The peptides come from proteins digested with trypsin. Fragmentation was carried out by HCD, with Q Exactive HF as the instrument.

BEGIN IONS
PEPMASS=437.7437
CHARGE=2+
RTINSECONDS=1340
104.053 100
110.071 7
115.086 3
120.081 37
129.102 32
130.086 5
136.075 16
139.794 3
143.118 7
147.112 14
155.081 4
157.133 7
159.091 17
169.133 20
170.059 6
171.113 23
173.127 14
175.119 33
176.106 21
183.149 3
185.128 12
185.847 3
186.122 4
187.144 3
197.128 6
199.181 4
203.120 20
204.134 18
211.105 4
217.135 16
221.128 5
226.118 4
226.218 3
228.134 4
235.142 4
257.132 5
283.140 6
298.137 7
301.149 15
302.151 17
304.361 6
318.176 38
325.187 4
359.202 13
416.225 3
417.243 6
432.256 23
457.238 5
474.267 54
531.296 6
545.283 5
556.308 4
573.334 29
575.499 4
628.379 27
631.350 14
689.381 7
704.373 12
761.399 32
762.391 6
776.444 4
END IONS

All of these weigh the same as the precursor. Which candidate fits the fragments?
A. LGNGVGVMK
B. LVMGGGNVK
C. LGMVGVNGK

LGMVGVNGK, option C. Matched b and y ions stand at 4 for A, 5 for B and 10 for C.

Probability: 99%
Peak labels: [(104.053, "imm. M"), (129.102, "y(1)-H2O"), (130.086, "y(1)-NH3"), (143.118, "a(2)"), (147.112, "y(1)"), (171.113, "b(2)"), (186.122, "y(2)-H2O"), (204.134, "y(2)"), (301.149, "y(3)-NH3"), (302.151, "b(3)"), (318.176, "y(3)"), (417.243, "y(4)"), (457.238, "y(5)-NH3"), (474.267, "y(5)"), (556.308, "y(6)-NH3"), (573.334, "y(6)"), (704.373, "y(7)"), (761.399, "y(8)")]